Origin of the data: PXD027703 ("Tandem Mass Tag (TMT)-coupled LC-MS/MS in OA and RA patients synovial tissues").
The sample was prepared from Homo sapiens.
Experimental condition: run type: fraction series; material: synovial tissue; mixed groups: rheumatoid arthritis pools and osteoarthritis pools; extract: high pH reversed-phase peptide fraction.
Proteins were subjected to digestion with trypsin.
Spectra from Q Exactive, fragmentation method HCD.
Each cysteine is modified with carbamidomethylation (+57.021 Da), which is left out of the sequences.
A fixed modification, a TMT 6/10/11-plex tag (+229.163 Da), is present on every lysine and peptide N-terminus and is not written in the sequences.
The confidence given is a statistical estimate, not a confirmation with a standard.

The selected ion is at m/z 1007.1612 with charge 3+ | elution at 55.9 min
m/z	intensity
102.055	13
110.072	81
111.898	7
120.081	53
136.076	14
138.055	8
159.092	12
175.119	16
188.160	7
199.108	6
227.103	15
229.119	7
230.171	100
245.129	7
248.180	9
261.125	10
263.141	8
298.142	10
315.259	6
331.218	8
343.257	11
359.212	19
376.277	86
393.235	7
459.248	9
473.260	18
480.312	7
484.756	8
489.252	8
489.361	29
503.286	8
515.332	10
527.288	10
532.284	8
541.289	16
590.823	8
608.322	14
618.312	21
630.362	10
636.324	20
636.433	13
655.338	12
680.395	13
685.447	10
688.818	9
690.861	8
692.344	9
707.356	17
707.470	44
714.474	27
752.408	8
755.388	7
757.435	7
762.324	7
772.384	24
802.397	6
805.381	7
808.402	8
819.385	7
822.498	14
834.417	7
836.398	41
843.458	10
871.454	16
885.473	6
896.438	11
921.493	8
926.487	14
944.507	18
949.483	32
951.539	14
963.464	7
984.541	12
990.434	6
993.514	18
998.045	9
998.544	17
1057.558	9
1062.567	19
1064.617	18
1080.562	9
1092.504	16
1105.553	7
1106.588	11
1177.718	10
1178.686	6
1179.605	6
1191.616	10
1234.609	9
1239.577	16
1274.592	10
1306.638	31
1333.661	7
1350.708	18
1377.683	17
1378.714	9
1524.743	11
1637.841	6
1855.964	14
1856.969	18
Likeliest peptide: HLAEYTHVEAECPFLTFDDLLNR
Est. probability: 0.90
Theoretical neutral mass: 3018.4748 Da | Precursor mass error: -4.3 ppm | Bonds covered: 15 of 22 | Protein: Asparagine--tRNA ligase, cytoplasmic (NARS1, O43776) | Measured neutral mass: 3018.462 Da
Ion assignments: 102.055 (E immonium), 110.072 (H immonium), 120.081 (F immonium), 136.076 (Y immonium), 175.119 (y1), 230.171 (intact tag), 480.312 (b2), 515.332 (y4), 532.284 (b7-H2O^2), 541.289 (b7^2), 590.823 (b8^2), 630.362 (y5), 655.338 (b9^2), 680.395 (b4), 690.861 (b10^2), 755.388 (b11^2), 843.458 (b5), 926.487 (b6-H2O), 944.507 (b6), 993.514 (y8), 1106.588 (y9), 1350.708 (y11)